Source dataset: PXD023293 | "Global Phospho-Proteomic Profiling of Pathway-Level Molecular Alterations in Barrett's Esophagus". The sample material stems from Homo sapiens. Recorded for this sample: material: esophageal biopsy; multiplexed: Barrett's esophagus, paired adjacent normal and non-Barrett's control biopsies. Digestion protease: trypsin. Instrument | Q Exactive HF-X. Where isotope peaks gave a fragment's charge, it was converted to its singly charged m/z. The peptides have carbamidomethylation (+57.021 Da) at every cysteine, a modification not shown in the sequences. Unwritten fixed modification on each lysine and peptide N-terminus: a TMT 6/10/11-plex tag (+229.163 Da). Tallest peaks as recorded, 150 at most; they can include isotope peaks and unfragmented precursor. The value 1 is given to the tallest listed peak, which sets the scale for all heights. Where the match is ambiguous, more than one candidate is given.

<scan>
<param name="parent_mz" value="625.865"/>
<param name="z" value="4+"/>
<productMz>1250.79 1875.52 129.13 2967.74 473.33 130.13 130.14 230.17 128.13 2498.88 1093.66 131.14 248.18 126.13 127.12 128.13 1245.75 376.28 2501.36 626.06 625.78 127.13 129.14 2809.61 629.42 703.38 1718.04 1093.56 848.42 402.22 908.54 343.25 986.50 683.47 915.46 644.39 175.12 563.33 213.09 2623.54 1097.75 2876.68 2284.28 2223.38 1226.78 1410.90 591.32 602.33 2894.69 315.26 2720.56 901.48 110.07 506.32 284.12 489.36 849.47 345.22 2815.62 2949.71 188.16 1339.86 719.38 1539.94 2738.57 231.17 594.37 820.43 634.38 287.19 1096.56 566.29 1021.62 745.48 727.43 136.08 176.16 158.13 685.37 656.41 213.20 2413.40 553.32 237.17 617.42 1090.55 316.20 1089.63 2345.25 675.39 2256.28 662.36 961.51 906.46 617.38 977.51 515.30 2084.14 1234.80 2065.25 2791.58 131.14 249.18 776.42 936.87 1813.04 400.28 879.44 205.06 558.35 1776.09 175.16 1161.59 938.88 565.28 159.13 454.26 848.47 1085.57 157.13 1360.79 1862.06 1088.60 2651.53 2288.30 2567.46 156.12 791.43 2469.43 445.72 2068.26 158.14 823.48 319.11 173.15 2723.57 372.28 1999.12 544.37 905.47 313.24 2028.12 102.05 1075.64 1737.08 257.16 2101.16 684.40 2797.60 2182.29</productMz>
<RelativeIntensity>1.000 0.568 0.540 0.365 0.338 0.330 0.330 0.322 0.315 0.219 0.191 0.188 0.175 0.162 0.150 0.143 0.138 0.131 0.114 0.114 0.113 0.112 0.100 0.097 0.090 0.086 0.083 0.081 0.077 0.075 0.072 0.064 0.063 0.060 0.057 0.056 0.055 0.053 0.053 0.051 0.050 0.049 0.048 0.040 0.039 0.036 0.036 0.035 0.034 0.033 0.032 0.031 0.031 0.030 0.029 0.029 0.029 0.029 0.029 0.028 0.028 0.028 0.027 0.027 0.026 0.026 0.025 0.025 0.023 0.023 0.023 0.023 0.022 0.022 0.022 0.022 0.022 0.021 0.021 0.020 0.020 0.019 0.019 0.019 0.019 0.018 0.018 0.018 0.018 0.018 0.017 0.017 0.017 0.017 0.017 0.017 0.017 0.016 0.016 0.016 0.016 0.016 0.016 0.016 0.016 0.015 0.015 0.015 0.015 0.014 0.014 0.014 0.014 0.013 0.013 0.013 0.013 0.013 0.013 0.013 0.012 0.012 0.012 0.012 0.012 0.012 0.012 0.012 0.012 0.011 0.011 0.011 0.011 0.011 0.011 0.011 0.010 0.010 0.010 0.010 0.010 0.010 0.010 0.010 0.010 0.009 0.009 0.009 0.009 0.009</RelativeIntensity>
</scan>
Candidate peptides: {"HSHAGELEALGGVKPAVLTR": 0.90}
Theoretical neutral mass: 2499.4327 Da
Intensity explained: 35%
Backbone bonds with an ion: 11 of 19
Source protein: Band 3 anion transport protein (SLC4A1, P02730)
Protein positions: 161-180
Protein's organism: Homo sapiens
Order not shown by the fragments: H1-S2, G11-K14, P15-T19
Ions assigned: 175.12: y1 | 656.41: y6 | 1226.78: y10 | 1339.86: y11 | 1410.90: y12 | 1539.94: y13 | 454.26: b2 | 591.32: b3 | 662.36: b4 | 719.38: b5 | 848.42: b6 | 961.51: b7 | 1090.55: b8 | 1161.59: b9 | 563.33: a3 | 820.43: a6 | 102.05: imm. E | 110.07: imm. H | 230.17: whole tag | 126.13: reporter | 127.12: reporter | 127.13: reporter | 128.13: reporter | 128.13: reporter | 129.13: reporter | 129.14: reporter | 130.13: reporter | 130.14: reporter | 131.14: reporter | 131.14: reporter | 231.17: whole tag 13C